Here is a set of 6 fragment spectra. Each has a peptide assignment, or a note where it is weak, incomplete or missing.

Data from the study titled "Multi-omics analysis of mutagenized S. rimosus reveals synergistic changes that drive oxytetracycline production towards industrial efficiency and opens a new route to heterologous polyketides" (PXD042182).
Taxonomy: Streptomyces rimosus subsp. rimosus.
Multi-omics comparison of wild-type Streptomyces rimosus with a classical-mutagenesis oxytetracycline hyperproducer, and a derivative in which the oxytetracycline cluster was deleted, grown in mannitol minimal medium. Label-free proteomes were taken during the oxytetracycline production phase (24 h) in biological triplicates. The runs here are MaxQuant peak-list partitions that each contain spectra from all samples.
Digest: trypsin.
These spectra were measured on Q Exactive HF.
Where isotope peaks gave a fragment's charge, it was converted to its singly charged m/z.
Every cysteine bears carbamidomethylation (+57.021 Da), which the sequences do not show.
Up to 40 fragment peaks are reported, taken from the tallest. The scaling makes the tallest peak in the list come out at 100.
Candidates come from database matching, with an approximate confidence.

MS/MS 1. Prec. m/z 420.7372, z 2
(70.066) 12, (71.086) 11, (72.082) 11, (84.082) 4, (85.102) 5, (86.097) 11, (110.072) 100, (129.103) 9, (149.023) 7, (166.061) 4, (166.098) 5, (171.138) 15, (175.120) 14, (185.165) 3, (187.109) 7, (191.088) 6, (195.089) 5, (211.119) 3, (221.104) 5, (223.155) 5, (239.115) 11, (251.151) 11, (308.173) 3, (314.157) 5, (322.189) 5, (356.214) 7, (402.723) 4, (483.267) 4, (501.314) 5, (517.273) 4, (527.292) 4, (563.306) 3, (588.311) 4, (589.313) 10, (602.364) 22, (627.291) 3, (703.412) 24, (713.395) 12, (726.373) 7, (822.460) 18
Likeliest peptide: HTTALAAR
Match confidence: moderate
Peak identities: 175.120 y1 +R, 501.314 y5, 602.364 y6 +T, 703.412 y7 +T, 239.115 b2 +HT, 221.104 b2-H2O, 211.119 a2, 86.097 imm. L/I, 110.072 imm. H

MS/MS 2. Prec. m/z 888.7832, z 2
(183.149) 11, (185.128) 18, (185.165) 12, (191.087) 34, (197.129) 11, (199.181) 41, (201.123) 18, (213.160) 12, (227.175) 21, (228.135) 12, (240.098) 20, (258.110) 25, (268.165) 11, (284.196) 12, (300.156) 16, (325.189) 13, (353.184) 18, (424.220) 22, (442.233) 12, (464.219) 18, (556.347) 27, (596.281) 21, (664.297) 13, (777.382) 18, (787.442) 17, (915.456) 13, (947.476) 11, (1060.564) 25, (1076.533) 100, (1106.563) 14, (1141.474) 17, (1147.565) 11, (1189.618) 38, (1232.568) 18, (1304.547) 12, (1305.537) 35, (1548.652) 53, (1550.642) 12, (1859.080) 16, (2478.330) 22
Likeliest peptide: no confident match

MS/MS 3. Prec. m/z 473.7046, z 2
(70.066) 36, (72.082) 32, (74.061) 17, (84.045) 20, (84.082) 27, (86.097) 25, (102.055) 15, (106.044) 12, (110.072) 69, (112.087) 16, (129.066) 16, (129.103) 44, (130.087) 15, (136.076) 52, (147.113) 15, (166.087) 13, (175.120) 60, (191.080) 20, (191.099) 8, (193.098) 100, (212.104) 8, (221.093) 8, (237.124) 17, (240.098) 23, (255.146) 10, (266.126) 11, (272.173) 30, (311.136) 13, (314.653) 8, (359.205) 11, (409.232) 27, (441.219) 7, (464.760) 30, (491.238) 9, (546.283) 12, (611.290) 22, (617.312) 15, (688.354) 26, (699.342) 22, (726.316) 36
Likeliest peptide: GYDSDHPR
Match confidence: moderate
Peak identities: 175.120 y1 +R, 272.173 y2 +P, 409.232 y3 +H, 611.290 y5 +SD, 726.316 y6 +D, 221.093 b2 +GY, 255.146 y2-NH3, 193.098 a2, 70.066 imm. P, 110.072 imm. H, 112.087 imm. R-NH3, 136.076 imm. Y

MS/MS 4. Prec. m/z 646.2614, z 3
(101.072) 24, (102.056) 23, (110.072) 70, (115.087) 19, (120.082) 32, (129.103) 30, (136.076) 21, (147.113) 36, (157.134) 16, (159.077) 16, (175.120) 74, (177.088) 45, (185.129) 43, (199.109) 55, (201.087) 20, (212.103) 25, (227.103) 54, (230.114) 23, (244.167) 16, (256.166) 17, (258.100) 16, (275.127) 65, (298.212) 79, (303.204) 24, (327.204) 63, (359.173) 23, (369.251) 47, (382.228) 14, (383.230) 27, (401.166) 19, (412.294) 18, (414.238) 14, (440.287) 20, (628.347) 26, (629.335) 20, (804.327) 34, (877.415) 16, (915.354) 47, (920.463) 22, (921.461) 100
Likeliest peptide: unknown

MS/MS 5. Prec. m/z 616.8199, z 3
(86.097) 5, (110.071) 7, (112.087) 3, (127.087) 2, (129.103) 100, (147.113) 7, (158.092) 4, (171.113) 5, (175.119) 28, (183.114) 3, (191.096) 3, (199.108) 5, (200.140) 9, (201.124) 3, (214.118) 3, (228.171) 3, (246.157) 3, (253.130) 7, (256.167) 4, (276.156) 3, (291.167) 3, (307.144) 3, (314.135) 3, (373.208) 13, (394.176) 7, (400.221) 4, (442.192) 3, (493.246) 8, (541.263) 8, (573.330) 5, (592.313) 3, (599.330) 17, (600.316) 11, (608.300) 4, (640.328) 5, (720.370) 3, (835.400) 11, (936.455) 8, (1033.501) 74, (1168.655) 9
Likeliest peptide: unidentified

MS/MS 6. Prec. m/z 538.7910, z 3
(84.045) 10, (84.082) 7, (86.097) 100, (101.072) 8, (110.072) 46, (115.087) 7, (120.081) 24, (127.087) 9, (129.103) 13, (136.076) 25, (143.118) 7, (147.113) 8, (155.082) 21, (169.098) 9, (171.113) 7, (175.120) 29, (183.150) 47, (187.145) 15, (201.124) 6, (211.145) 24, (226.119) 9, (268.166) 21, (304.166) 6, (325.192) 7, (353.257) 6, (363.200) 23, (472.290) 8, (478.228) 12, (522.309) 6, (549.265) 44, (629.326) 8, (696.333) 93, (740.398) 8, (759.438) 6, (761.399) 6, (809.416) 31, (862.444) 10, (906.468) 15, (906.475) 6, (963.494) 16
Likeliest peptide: unknown